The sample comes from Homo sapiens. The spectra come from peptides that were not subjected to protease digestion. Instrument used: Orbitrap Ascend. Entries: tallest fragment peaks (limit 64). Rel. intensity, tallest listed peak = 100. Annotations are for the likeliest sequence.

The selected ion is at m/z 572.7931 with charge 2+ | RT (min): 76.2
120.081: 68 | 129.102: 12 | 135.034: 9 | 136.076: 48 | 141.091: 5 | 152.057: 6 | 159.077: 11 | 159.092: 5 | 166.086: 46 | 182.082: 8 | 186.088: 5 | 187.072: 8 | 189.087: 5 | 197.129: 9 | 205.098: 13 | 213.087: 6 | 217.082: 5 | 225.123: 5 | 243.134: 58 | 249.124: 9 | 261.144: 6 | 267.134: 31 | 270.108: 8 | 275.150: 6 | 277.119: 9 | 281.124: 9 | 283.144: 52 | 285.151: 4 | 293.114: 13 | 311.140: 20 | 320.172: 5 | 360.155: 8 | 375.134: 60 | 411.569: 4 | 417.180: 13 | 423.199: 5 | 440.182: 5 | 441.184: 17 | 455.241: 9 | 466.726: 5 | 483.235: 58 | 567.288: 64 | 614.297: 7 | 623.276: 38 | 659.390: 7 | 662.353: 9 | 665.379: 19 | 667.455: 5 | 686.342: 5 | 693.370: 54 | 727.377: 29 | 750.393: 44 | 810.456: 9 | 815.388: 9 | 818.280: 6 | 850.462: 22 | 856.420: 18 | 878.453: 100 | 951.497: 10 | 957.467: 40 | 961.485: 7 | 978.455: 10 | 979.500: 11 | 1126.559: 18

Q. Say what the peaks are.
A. y1 (166.086), y2 (267.134), y6 (662.353), b2 (320.172), b3 (483.235), b5 (693.370), b6 (750.393), b7 (878.453), b8 (979.500), y2-H2O (249.124), b8-H2O (961.485), a3 (455.241), a5 (665.379), a7 (850.462), int. GQ (186.088), immonium F (120.081), immonium Y (136.076)

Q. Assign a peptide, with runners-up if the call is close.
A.
#1 RYYPLGQTF (prob. 0.99)
Apparently also in the isolation window: GETELREYF (2+), giving b2 (187.072), y4 (614.297), y5 (727.377), b7 (815.388), y6 (856.420), y7 (957.467), b8 (978.455)